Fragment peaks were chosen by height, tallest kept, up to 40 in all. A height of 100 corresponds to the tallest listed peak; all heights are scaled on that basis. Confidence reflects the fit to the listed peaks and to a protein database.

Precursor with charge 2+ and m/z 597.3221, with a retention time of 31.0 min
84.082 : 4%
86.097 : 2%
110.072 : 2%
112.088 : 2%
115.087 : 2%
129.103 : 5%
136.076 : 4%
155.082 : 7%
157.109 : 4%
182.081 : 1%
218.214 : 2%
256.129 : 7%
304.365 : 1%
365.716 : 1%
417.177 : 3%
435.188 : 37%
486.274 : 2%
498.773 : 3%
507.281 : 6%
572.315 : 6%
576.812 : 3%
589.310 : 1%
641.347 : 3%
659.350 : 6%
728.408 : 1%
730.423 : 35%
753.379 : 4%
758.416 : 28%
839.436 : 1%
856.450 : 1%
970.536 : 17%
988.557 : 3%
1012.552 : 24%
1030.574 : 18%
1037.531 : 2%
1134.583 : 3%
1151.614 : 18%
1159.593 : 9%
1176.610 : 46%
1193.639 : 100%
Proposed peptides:
1) RQRGINMRY (90%)
Modified residues: none
Elemental formula: C49H84N20O13S
Bonds covered: 4 of 8
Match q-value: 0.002
Protein: Clustered mitochondria protein homolog (CLUH, O75153)
Location: 780-788
Observed mass: 1192.630 Da
Peaks accounted for: imm L/I at 86.10, imm R-17 at 112.09, imm Y at 136.08, y1 at 182.08, y6 at 753.38, b7-17 at 839.44, b7 at 856.45, b8 at 1012.55, y8 at 1037.53, parent at 1193.64

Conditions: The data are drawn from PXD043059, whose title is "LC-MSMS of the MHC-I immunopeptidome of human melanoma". organism=Homo sapiens. Experimental condition: extract: MHC class I immunoprecipitated peptides. Sample preparation did not include digestion with a protease. Analysis was carried out on orbitrap.